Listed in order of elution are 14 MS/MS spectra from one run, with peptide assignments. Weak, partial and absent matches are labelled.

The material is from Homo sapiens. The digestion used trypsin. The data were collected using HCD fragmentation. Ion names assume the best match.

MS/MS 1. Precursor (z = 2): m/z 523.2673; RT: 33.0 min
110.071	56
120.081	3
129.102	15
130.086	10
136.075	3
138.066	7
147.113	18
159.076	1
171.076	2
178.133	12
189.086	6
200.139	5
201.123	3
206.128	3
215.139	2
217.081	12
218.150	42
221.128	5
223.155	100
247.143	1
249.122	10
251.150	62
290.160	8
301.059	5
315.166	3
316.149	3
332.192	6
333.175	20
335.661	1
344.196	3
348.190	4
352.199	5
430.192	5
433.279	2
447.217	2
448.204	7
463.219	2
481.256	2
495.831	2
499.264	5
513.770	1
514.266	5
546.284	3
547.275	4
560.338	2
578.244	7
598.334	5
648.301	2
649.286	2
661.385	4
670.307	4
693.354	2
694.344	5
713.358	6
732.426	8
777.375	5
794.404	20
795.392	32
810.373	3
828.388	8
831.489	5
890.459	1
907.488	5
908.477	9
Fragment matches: 147.113 is y1, 218.150 is y2, 333.175 is y3, 448.204 is y4, 547.275 is y5, 694.344 is y6, 795.392 is y7, 908.477 is y8, 251.150 is b2, 352.199 is b3, 499.264 is b4, 598.334 is b5, 713.358 is b6, 828.388 is b7, 129.102 is y1-18, 130.086 is y1-17, 200.139 is y2-18, 201.123 is y2-17, 315.166 is y3-18, 316.149 is y3-17, 430.192 is y4-18, 777.375 is y7-18, 890.459 is y8-18, 481.256 is b4-18, 810.373 is b7-18, 223.155 is a2, 514.266 is p-18^2+, 215.139 is internal IT, 221.128 is internal TF-28, 247.143 is internal FV, 249.122 is internal TF, 348.190 is internal TFV, 463.219 is internal TFVD, 110.071 is Imm-H, 120.081 is Imm-F
Candidate: HITFVDN[Deamidated]AK
Est. probability: 99%
Calculated monoisotopic mass: 1044.5240 Da; Matched intensity: 77%; From protein: Ubiquitin-like modifier-activating enzyme ATG7 (ATG7, O95352)

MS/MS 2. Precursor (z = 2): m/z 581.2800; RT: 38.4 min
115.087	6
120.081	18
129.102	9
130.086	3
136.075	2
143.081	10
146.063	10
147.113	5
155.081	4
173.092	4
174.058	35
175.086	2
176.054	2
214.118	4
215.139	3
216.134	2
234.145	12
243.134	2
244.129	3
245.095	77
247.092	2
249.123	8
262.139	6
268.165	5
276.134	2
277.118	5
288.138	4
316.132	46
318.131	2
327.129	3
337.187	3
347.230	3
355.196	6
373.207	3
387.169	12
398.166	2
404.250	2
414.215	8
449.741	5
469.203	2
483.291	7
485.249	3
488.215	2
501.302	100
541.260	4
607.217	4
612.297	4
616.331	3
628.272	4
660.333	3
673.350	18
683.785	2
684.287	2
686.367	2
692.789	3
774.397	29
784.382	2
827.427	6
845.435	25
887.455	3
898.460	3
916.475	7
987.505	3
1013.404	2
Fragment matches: 147.113 is y1, 234.145 is y2, 347.230 is y3, 404.250 is y4, 501.302 is y5, 616.331 is y6, 673.350 is y7, 774.397 is y8, 845.435 is y9, 916.475 is y10, 987.505 is y11, 129.102 is y1-18, 130.086 is y1-17, 216.134 is y2-18, 483.291 is y5-18, 827.427 is y9-18, 414.215 is y9-18^2+, 898.460 is y10-18, 485.249 is y11-18^2+, 115.087 is internal AA-28, 143.081 is internal AA, 155.081 is internal PG, 173.092 is internal AT, 214.118 is internal AAA, 244.129 is internal AAT, 268.165 is internal PGL, 327.129 is internal GDPG, 355.196 is internal PGLS
Candidate: [Carbamyl]-MAAATGDPGLSK
Est. probability: 99%
Calculated monoisotopic mass: 1160.5496 Da; Matched intensity: 50%; From protein: Ubiquitin-like modifier-activating enzyme ATG7 (ATG7, O95352)

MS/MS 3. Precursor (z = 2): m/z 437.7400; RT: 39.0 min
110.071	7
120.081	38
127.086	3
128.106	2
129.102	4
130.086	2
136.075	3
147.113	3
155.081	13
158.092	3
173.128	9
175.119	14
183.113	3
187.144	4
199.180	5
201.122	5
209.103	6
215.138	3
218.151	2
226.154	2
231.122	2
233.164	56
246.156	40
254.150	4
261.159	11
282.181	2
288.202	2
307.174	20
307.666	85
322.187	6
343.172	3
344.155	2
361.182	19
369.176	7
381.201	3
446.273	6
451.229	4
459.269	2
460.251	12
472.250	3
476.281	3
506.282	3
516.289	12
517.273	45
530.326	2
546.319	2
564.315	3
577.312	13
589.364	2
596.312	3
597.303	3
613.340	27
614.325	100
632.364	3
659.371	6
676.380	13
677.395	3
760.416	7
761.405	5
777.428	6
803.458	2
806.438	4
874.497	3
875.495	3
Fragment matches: 175.119 is y1, 246.156 is y2, 361.182 is y3, 460.251 is y4, 517.273 is y5, 614.325 is y6, 307.666 is y6^2+, 381.201 is y7^2+, 261.159 is b2, 158.092 is y1-17, 343.172 is y3-18, 344.155 is y3-17, 597.303 is y6-17, 233.164 is a2, 127.086 is internal PG-28, 155.081 is internal PG, 254.150 is internal PGV, 369.176 is internal PGVN[Deamidated], 120.081 is Imm-F
Candidate: IFPGVN[Deamidated]AR
Est. probability: 90%
Calculated monoisotopic mass: 873.4709 Da; Matched intensity: 66%; From protein: Ubiquitin-like modifier-activating enzyme ATG7 (ATG7, O95352)

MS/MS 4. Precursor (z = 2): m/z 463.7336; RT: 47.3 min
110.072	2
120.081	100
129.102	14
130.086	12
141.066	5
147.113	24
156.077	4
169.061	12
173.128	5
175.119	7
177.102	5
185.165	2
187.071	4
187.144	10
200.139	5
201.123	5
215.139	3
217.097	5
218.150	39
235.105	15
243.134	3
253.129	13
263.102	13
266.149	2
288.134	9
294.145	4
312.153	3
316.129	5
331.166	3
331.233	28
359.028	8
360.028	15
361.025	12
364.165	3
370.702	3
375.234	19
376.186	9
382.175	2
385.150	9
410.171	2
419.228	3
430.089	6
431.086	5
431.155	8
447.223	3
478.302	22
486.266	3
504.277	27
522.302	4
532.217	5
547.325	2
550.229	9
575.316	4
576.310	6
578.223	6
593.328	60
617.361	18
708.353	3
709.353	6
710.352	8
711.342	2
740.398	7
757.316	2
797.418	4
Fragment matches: 147.113 is y1, 218.150 is y2, 331.233 is y3, 478.302 is y4, 593.328 is y5, 740.398 is y6, 370.702 is y6^2+, 797.418 is y7, 187.071 is b2, 129.102 is y1-18, 130.086 is y1-17, 200.139 is y2-18, 201.123 is y2-17, 169.061 is b2-18, 316.129 is b3-18, 431.155 is b4-18, 578.223 is b5-18, 235.105 is internal FN[Deamidated]-28, 263.102 is internal FN[Deamidated], 376.186 is internal N[Deamidated]FL, 410.171 is internal FN[Deamidated]F, 447.223 is internal N[Deamidated]FLA, 120.081 is Imm-F
Candidate: EGFN[Deamidated]FLAK
Est. probability: 99%
Calculated monoisotopic mass: 925.4545 Da; Matched intensity: 60%; From protein: Ubiquitin-like modifier-activating enzyme ATG7 (ATG7, O95352)

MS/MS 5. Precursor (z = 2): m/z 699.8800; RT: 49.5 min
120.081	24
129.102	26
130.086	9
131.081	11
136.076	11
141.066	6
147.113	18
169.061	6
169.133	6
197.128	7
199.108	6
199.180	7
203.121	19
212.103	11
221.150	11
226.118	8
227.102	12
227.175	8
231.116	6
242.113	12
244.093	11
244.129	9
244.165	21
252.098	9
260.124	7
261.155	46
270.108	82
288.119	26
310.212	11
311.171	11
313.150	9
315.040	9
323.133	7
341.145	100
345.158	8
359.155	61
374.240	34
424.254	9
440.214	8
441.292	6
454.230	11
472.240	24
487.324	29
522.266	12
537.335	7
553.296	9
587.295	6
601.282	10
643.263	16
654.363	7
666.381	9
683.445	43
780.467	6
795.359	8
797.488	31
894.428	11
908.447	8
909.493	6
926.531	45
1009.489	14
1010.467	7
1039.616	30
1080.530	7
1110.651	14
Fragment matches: 147.113 is y1, 261.155 is y2, 374.240 is y3, 487.324 is y4, 683.445 is y6, 797.488 is y7, 926.531 is y8, 1039.616 is y9, 1110.651 is y10, 129.102 is y1-18, 130.086 is y1-17, 244.129 is y2-17, 780.467 is y7-17, 795.359 is b8-18, 894.428 is b9-18, 310.212 is internal PVL, 311.171 is internal NPV, 323.133 is internal ENP-18, 341.145 is internal ENP, 424.254 is internal NPVL, 440.214 is internal ENPV, 454.230 is internal LENP
Candidate: [Carbamyl]-SGTALENPVLLNK
Est. probability: 99%
Calculated monoisotopic mass: 1397.7514 Da; Matched intensity: 48%; From protein: Ubiquitin-like modifier-activating enzyme ATG7 (ATG7, O95352)

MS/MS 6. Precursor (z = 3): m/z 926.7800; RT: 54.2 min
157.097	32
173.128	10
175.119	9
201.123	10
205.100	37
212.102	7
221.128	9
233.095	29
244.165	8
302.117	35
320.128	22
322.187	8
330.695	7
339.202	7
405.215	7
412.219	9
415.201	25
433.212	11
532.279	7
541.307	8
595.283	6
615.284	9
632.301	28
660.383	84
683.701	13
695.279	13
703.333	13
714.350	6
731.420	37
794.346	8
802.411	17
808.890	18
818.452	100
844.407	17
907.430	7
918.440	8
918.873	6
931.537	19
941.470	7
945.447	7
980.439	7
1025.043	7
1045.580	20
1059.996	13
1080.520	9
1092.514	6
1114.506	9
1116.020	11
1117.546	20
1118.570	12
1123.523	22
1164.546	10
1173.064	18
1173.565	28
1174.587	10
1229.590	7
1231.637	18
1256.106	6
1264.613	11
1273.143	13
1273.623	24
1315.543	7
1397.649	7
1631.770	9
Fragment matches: 175.119 is y1, 322.187 is y2, 660.383 is y5, 330.695 is y5^2+, 731.420 is y6, 818.452 is y7, 931.537 is y8, 1045.580 is y9, 1231.637 is y11, 1631.770 is y15, 941.470 is y17^2+, 1123.523 is y20^2+, 1173.064 is y21^2+, 233.095 is b2, 320.128 is b3, 433.212 is b4, 532.279 is b5, 980.439 is b18^2+, 1164.546 is b22^2+, 1264.613 is y23-17^2+, 302.117 is b3-18, 415.201 is b4-18, 205.100 is a2, 405.215 is a4, 173.128 is internal SI-28, 201.123 is internal SI, 339.202 is internal PLQ, 1173.565 is y21^2+ isotope
Candidate: TMSIVSYNHLGNNDGENLSAPLQFR selected as M+1
Est. probability: 85%
Could also be: anything else - 15%
Calculated monoisotopic mass: 2776.3239 Da; Matched intensity: 60%; From protein: Inositol-3-phosphate synthase 1 (ISYNA1, Q9NPH2)

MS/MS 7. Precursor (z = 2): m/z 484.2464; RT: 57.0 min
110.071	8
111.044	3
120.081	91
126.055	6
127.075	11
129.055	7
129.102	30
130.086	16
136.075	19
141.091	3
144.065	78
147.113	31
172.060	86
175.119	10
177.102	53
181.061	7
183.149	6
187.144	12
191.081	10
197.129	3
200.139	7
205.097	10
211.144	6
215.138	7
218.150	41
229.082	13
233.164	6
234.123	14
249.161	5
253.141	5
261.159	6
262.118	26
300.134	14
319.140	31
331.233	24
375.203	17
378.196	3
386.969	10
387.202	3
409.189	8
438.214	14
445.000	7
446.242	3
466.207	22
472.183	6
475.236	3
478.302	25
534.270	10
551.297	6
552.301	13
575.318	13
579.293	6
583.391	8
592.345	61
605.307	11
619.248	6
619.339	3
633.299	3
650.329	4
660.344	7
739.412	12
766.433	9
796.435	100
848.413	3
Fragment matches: 147.113 is y1, 218.150 is y2, 331.233 is y3, 478.302 is y4, 592.345 is y5, 739.412 is y6, 796.435 is y7, 172.060 is b1, 229.082 is b2, 129.102 is y1-18, 130.086 is y1-17, 200.139 is y2-18, 575.318 is y5-17, 472.183 is b4-18, 619.248 is b5-18, 144.065 is a1, 177.102 is internal GF-28, 205.097 is internal GF, 233.164 is internal FL-28, 234.123 is internal FN-28, 261.159 is internal FL, 262.118 is internal FN, 319.140 is internal GFN, 375.203 is internal NFL, 409.189 is internal FNF, 446.242 is internal NFLA, 466.207 is internal GFNF, 120.081 is Imm-F
Candidate: [Acetyl]-EGFNFLAK
Est. probability: 99%
Calculated monoisotopic mass: 966.4811 Da; Matched intensity: 76%; From protein: Ubiquitin-like modifier-activating enzyme ATG7 (ATG7, O95352)

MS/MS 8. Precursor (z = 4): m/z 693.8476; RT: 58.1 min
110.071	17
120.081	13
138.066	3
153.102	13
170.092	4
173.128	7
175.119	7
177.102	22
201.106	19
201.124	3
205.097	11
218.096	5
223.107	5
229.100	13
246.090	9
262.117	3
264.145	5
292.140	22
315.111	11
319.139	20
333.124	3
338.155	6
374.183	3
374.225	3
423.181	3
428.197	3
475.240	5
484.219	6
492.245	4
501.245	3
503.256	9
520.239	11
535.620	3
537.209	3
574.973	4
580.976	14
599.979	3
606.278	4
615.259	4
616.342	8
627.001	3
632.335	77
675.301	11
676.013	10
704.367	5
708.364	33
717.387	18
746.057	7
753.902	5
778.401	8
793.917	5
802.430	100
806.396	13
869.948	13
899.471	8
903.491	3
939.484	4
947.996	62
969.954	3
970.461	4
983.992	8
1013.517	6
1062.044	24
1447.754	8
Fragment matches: 175.119 is y1, 704.367 is y12^2+, 753.902 is y13^2+, 802.430 is y14^2+, 580.976 is y15^3+, 899.471 is y16^2+, 599.979 is y16^3+, 947.996 is y17^2+, 632.335 is y17^3+, 1013.517 is y18^2+, 676.013 is y18^3+, 1062.044 is y19^2+, 708.364 is y19^3+, 746.057 is y20^3+, 205.097 is b2, 319.139 is b3, 537.209 is b5, 793.917 is y14-17^2+, 939.484 is y17-17^2+, 177.102 is a2, 173.128 is internal SI-28, 201.106 is internal PM-28, 201.124 is internal SI, 218.096 is internal NM-28, 229.100 is internal PM, 246.090 is internal NM, 262.117 is internal FN, 292.140 is internal PGH, 315.111 is internal NMS-18, 333.124 is internal NMS, 423.181 is internal MPGH, 110.071 is Imm-H, 120.081 is Imm-F
Candidate: GFNMSIPMPGHPVNFSSVTLEQARR
Est. probability: 99%
Calculated monoisotopic mass: 2771.3636 Da; Matched intensity: 74%; From protein: Ubiquitin-like modifier-activating enzyme ATG7 (ATG7, O95352)

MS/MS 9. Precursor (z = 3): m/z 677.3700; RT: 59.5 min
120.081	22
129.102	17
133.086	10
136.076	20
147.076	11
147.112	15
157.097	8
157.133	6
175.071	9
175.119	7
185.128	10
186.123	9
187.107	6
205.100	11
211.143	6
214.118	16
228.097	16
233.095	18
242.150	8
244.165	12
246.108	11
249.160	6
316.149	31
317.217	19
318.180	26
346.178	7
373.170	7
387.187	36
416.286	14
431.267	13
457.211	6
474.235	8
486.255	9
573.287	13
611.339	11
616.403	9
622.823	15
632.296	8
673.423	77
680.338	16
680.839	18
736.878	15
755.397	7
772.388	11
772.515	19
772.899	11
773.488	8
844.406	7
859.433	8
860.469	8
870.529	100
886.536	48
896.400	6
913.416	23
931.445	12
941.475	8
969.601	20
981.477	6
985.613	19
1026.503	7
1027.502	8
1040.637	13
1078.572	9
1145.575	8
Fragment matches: 147.112 is y1, 317.217 is y3, 416.286 is y4, 616.403 is y6, 673.423 is y7, 886.536 is y9, 985.613 is y10, 233.095 is b2, 346.178 is b3, 474.235 is b4, 844.406 is b8, 129.102 is y1-18, 457.211 is b4-17, 913.416 is b9-18, 1026.503 is b10-18, 205.100 is a2, 318.180 is a3, 1027.502 is b10-18 isotope
Candidate: TMIQQQGGSIVNVGSIVGLK selected as M+1
Est. probability: 70%
Could also be: TMIQQQ[Deamidated]GGSIVNVGSIVGLK - 10%; TMIQQ[Deamidated]QGGSIVNVGSIVGLK - 5%; anything else - 15%
From protein: 3-oxoacyl-[acyl-carrier-protein] reductase (CBR4, Q8N4T8)

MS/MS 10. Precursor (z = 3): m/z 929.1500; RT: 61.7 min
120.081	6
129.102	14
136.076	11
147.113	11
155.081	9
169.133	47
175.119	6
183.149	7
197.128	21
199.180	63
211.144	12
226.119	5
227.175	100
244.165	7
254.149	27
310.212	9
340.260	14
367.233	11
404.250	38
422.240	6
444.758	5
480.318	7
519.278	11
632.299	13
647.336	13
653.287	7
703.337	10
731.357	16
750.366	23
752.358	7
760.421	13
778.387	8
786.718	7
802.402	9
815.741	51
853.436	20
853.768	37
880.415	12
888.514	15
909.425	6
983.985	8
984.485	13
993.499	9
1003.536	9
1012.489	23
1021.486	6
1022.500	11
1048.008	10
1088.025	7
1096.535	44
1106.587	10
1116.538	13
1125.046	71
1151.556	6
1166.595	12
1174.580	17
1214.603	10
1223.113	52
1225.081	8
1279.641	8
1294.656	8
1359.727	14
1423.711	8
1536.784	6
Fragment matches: 147.113 is y1, 404.250 is y4, 519.278 is y5, 647.336 is y6, 760.421 is y7, 888.514 is y8, 444.758 is y8^2+, 1003.536 is y9, 1166.595 is y10, 1294.656 is y11, 1423.711 is y12, 1536.784 is y13, 983.985 is y17^2+, 1012.489 is y18^2+, 1048.008 is y19^2+, 1096.535 is y20^2+, 1125.046 is y21^2+, 1174.580 is y22^2+, 1223.113 is y23^2+, 815.741 is y23^3+, 1279.641 is y24^2+, 853.436 is y24^3+, 227.175 is b2, 340.260 is b3, 129.102 is y1-18, 1088.025 is y20-17^2+, 1116.538 is y21-17^2+, 1214.603 is y23-17^2+, 199.180 is a2, 155.081 is internal GP, 169.133 is internal PV-28, 183.149 is internal LP-28, 197.128 is internal PV, 211.144 is internal LP, 226.119 is internal GPA, 254.149 is internal PVG, 310.212 is internal LPV, 367.233 is internal LPVG, 422.240 is internal PVGPA, 136.076 is Imm-Y, 853.768 is y24^3+ isotope, 984.485 is y17^2+ isotope
Candidate: LILPVGPAGGNQMLEQYDKLQDGSIK selected as M+1
Est. probability: 90%
Calculated monoisotopic mass: 2783.4528 Da; Matched intensity: 81%; From protein: Protein-L-isoaspartate(D-aspartate) O-methyltransferase (PCMT1, P22061)

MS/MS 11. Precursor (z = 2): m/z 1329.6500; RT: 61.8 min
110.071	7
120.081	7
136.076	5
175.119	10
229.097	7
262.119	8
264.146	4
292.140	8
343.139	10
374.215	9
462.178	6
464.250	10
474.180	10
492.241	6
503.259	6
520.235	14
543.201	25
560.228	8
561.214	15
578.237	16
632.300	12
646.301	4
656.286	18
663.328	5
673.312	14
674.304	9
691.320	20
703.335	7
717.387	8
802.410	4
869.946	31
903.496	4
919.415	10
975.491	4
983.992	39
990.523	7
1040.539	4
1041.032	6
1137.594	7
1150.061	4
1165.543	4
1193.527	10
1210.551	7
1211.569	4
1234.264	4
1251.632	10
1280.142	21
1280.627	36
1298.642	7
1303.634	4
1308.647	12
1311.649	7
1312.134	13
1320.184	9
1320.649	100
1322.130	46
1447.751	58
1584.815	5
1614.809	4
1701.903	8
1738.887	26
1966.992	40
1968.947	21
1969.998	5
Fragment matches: 175.119 is y1, 374.215 is y3, 503.259 is y4, 717.387 is y6, 903.496 is y8, 990.523 is y9, 1137.594 is y10, 1251.632 is y11, 1447.751 is y13, 1584.815 is y14, 1738.887 is y16, 869.946 is y16^2+, 1966.992 is y18, 983.992 is y18^2+, 1040.539 is y19^2+, 1280.142 is y23^2+, 975.491 is y18-17^2+, 229.097 is b2-18, 343.139 is b3-18, 474.180 is b4-18, 561.214 is b5-18, 674.304 is b6-18, 1193.527 is b11-18, 1320.649 is p-18^2+, 262.119 is internal FN, 292.140 is internal PGH, 520.235 is internal PMPGH, 110.071 is Imm-H, 120.081 is Imm-F, 1041.032 is y19^2+ isotope
Candidate: [Acetyl]-GFNMSIPMPGHPVNFSSVTLEQAR
Est. probability: 90%
Calculated monoisotopic mass: 2657.2730 Da; Matched intensity: 57%; From protein: Ubiquitin-like modifier-activating enzyme ATG7 (ATG7, O95352)

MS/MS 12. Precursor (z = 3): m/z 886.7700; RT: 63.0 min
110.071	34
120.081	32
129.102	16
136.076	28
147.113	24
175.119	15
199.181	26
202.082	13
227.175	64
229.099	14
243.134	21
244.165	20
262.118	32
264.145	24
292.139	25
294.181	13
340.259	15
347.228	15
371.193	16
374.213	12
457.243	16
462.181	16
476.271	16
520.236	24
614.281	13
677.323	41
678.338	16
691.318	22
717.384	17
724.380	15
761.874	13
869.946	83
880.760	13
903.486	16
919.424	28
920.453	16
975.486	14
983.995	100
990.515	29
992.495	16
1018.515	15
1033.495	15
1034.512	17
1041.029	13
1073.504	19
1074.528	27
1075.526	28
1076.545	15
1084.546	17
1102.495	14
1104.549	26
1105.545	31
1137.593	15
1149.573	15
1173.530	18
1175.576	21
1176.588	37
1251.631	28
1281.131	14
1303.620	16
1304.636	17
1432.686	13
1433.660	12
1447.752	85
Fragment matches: 175.119 is y1, 374.213 is y3, 717.384 is y6, 903.486 is y8, 990.515 is y9, 1137.593 is y10, 1251.631 is y11, 1447.752 is y13, 724.380 is y13^2+, 869.946 is y16^2+, 983.995 is y18^2+, 1149.573 is y21^2+, 975.486 is y18-17^2+, 1075.526 is y20-17^2+, 229.099 is b2-18, 880.760 is p-18^3+, 292.139 is internal PGH, 371.193 is internal LEQ, 520.236 is internal PMPGH, 110.071 is Imm-H, 120.081 is Imm-F
Candidate: [Acetyl]-GFNMSIPMPGHPVNFSSVTLEQAR
Est. probability: 90%
Calculated monoisotopic mass: 2657.2730 Da; Matched intensity: 42%; From protein: Ubiquitin-like modifier-activating enzyme ATG7 (ATG7, O95352)

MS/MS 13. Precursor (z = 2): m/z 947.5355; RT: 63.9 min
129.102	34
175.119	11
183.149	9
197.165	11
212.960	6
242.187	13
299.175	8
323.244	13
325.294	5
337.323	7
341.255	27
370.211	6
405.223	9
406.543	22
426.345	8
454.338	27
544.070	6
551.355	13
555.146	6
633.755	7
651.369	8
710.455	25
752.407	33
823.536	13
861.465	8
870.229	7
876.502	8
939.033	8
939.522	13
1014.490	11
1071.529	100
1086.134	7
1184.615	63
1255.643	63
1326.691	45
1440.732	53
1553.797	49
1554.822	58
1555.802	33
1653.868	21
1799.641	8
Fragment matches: 175.119 is y1, 405.223 is y3, 651.369 is y5, 752.407 is y6, 1014.490 is y8, 1071.529 is y9, 1184.615 is y10, 1255.643 is y11, 1326.691 is y12, 1440.732 is y13, 1553.797 is y14, 242.187 is b2, 341.255 is b3, 454.338 is b4, 710.455 is b7, 823.536 is b8, 323.244 is b3-18, 551.355 is b5-17, 426.345 is a4, 939.033 is p-17^2+, 370.211 is internal INAA
Candidate: KLVINAALGFDTFVVMR
Est. probability: 99%
Calculated monoisotopic mass: 1893.0546 Da; Matched intensity: 68%; From protein: Ubiquitin-like modifier-activating enzyme ATG7 (ATG7, O95352)

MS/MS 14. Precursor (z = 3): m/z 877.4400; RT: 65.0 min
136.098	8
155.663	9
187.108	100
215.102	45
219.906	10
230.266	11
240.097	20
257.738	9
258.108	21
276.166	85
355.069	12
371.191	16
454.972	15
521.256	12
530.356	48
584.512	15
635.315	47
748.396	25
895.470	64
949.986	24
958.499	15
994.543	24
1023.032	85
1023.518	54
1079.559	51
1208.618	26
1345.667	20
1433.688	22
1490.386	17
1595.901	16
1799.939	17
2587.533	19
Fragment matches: 276.166 is y2, 635.315 is y5, 748.396 is y6, 895.470 is y7, 994.543 is y8, 1208.618 is y10, 958.499 is y16^2+, 1023.032 is y17^2+, 1079.559 is y18^2+, 215.102 is b2, 949.986 is y16-17^2+, 187.108 is a2, 240.097 is internal EQ-18, 258.108 is internal EQ, 371.191 is internal EQL
Candidate: DVEQLEQLIESHDVVFLLMDTR selected as M+1
Est. probability: 50%
Could also be: DVEQ[Deamidated]LEQLIESHDVVFLLMDTR - 40%
Either deamidation, or the instrument picked a heavier isotope.
From protein: Ubiquitin-like modifier-activating enzyme ATG7 (ATG7, O95352)